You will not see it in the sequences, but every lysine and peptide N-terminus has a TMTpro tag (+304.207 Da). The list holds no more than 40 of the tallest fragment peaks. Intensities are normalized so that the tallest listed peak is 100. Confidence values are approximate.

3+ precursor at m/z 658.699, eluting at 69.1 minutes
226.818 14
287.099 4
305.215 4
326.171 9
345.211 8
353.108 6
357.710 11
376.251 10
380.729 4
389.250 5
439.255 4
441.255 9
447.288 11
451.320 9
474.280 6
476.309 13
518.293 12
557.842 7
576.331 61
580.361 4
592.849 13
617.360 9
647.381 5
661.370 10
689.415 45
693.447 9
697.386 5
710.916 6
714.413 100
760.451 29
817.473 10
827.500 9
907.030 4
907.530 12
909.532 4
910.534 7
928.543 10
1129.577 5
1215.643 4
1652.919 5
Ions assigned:
internal GND 287.099
whole tag 305.215
internal PVE 326.171
y6^2 357.710
b1 376.251
y3 389.250
internal IPVE 439.255
b2 447.288
y4 518.293
b3 576.331
y5 617.360
b4 689.415
y6-NH3 697.386
y6 714.413
b5 760.451
b6 817.473
y7 827.500
y8-H2O 910.534
y8 928.543
b9-H2O 1129.577
Sequences that fit:
1. AAELAGNDTIPVEITR | confident, 99%
Formula: C79[13C]7H145N21[15N]2O29
Calculated mass: 1973.0754 Da
Cleavages seen: 12 of 15
Observed mass: 1973.075 Da
Order taken from the database: N7-D8, I14-R16

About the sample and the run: Digestion of the proteins employed trypsin. The experiment used Orbitrap Fusion Lumos as its mass spectrometer.